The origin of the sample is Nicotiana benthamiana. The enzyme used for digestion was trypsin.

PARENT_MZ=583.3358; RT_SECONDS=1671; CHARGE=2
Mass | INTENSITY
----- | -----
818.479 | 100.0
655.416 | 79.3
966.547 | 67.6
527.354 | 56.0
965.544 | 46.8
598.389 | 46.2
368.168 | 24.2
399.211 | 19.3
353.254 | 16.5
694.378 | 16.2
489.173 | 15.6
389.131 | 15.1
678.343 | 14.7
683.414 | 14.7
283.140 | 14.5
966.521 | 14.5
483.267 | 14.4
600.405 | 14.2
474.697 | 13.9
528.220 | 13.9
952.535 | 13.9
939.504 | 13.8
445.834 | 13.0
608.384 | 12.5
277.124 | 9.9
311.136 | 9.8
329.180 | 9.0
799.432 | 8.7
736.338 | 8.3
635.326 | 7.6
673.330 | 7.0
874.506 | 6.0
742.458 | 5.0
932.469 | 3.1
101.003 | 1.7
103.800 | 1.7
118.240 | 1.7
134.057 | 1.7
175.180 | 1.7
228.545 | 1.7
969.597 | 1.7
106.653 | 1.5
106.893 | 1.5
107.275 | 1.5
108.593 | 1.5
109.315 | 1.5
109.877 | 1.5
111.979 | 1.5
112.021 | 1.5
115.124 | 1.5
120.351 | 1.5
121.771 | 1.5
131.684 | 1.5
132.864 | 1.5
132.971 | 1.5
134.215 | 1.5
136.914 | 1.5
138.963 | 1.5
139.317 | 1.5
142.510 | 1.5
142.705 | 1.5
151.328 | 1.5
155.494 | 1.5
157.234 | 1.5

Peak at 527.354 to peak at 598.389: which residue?
The separation is 71.035, consistent with alanine (A) at residue mass 71.037.

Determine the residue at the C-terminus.
Lysine [K].

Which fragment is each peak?
y5 (527.354), y6 (598.389), y7 (655.416), y8 (818.479), y9 (965.544), y9++ (483.267), int(FY) (311.136)

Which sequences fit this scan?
{"TVFYGAPAVIK": 0.95}